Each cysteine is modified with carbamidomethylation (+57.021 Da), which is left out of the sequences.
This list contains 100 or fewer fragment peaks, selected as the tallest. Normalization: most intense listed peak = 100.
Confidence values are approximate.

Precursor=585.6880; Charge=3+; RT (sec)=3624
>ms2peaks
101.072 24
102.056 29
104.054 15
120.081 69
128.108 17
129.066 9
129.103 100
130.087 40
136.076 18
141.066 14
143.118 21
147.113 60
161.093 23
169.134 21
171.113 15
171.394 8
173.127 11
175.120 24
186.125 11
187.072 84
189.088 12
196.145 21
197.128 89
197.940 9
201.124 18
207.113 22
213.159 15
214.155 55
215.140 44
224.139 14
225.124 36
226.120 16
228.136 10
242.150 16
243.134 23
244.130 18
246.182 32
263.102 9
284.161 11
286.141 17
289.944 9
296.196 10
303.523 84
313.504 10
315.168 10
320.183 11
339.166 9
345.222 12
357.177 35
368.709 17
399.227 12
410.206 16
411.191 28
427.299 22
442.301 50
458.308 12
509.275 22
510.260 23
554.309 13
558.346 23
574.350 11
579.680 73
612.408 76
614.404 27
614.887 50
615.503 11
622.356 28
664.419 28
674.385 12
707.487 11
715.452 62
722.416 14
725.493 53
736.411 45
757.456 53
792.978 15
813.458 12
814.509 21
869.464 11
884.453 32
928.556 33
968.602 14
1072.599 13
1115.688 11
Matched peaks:
* 147.113 = y1+ +K
* 246.182 = y2+ +V
* 173.127 = y3++ +V
* 442.301 = y4+ +P
* 612.408 = y6+ +GL
* 725.493 = y7+ +L
* 427.299 = y8++ +K
* 968.602 = y9+ +D
* 1115.688 = y10+ +F
* 558.346 = y10++
* 614.887 = y11++ +L
* 664.419 = y12++ +V
* 757.456 = y14++ +GE
* 242.150 = b2+ +QL
* 129.103 = y1-H2O+
* 130.087 = y1-NH3+
* 224.139 = b2-H2O+
* 225.124 = b2-NH3+
* 410.206 = b4-H2O+
* 411.191 = b4-NH3+
* 509.275 = b5-H2O+
* 510.260 = b5-NH3+
* 622.356 = b6-H2O+
* 884.453 = b8-H2O+
* 101.072 = a1+
* 214.155 = a2+
* 579.680 = prec-H2O+++
* 143.118 = int. LG-CO
* 169.134 = int. PV-CO
* 171.113 = int. LG
* 187.072 = int. GE
* 197.128 = int. PV
* 213.159 = int. VL
* 244.130 = int. DK
* 263.102 = int. FD
* 286.141 = int. GEV
* 296.196 = int. PVV
* 399.227 = int. LGEV
* 102.056 = imm(E)
* 120.081 = imm(F)
Putative peptide: QLGEVLFDKLGLPVVK
Certainty: near certain, 99%
Other possibilities: none in contention
Modified residues: none | Formula: C83H139N19O22 | Monoisotopic mass: 1754.0342 Da | Precursor error: +4.5 ppm | Matched intensity: 62% | Bonds covered: 12 of 15 | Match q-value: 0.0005 | Measured neutral mass: 1754.042 Da | Stretches of unproven order: Q1-L2, G3-E4, G11-L12

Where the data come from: The analysed material came from Cohnella sp. Culture supernatants in LDS buffer, short NuPAGE run, in-gel trypsin digestion; nanoLC C18 110 min gradient on Q Exactive HF-X, positive DDA HCD; MaxQuant LFQ. Sample conditions: strain: 56 VKM B-36720; genome: JAZDQE000000000; material: culture supernatant (secretome); extract: in-gel tryptic digest. The sample was digested using trypsin. Acquired with HCD fragmentation.